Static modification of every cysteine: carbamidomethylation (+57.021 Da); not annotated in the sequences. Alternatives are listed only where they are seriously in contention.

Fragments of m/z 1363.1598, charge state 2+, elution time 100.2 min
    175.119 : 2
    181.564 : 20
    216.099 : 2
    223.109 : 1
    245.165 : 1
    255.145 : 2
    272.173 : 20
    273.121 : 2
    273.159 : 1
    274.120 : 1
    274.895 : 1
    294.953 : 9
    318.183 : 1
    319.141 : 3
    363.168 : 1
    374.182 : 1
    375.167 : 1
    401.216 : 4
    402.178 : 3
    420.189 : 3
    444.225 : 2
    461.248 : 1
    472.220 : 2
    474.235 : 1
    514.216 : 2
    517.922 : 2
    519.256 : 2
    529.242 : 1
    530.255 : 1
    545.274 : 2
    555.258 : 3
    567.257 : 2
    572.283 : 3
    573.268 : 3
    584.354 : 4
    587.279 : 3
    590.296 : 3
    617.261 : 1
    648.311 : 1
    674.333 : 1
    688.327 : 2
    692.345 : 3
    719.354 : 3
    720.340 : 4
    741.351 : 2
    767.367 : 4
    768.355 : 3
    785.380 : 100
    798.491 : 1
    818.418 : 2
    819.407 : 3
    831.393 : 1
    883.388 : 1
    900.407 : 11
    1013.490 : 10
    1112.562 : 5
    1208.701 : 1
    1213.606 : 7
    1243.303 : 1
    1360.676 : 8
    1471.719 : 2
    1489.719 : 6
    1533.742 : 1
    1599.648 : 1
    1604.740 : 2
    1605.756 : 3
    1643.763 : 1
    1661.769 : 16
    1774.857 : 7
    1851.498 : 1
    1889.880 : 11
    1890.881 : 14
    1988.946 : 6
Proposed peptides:
1) GLFGNTFVDLGDEFTVLDPTGEEPR: confident, 99%
Mods: none
Formula: C122H181N29O42
Theoretical neutral mass: 2724.2919 Da
Share of listed intensity explained: 79%
Backbone bonds with an ion: 20 of 24
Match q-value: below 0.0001
Residues the ladder does not order: G1-F3, G4-T6
Fragment assignments:
- y(1), 175.119
- y(2), 272.173
- y(3), 401.216
- y(4), 530.255
- y(5), 587.279
- y(6), 688.327
- y(7), 785.380
- y(8), 900.407
- y(9), 1013.490
- y(10), 1112.562
- y(11), 1213.606
- y(12), 1360.676
- y(13), 1489.719
- y(14), 1604.740
- y(15), 1661.769
- y(15)²⁺, 831.393
- y(16), 1774.857
- y(17), 1889.880
- y(18), 1988.946
- b(3), 318.183
- b(6), 590.296
- y(2)-NH3, 255.145
- y(7)-H2O, 767.367
- y(7)-NH3, 768.355
- y(8)-NH3, 883.388
- y(13)-H2O, 1471.719
- y(15)-H2O, 1643.763
- b(5)-NH3, 472.220
- b(6)-H2O, 572.283
- b(6)-NH3, 573.268
- b(7)-H2O, 719.354
- b(7)-NH3, 720.340
- b(8)-H2O, 818.418
- b(8)-NH3, 819.407
- int. NT, 216.099
- int. GNT, 273.121
- int. FGN, 319.141
- int. NTF, 363.168
- int. FGNT, 420.189
- int. PTGEE, 514.216
- y(14) isotope, 1605.756
- y(17) isotope, 1890.881

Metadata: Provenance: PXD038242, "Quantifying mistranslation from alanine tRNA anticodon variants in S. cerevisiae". The sample was prepared from Saccharomyces cerevisiae. Sample details: material: cells; medium: medium lacking leucine and uracil. Peptides were generated by digestion with trypsin. Instrument: Orbitrap Eclipse, HCD.